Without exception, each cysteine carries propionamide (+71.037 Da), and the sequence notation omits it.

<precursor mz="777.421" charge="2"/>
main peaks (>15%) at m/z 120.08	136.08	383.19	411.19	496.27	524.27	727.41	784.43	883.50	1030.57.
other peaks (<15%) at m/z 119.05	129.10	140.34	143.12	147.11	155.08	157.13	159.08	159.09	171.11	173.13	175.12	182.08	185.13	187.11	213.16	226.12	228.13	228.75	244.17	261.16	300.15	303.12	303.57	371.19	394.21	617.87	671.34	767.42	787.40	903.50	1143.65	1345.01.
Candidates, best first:
#1 [Gln->pyro-Glu]-QEGIIFVGPPSSAIR, 90%
Monoisotopic mass: 1552.8249 Da
Annotation: Imm-F = 120.08 | GI-CO internal = 143.12 | GP internal = 155.08 | AI-CO internal = 157.13 | SA internal = 159.08 | GI internal = 171.11 | y1 = 175.12 | AI internal = 185.13 | IF internal = 261.16 | EGI internal = 300.15 | a4 = 383.19 | b4 = 411.19 | a5 = 496.27 | b5 = 524.27 | b6 = 671.34 | y7 = 727.41 | y8 = 784.43 | y9 = 883.50 | y10 = 1030.57 | y11 = 1143.65

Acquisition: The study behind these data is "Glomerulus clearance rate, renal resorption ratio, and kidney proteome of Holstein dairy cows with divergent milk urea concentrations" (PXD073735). The origin of the sample is Bos taurus. The sample: strain: German Holstein; material: kidney cortex and medulla; medium: total mixed ration, 15% crude protein. Protease for the digest: trypsin. The peptides were measured on Q Exactive HF.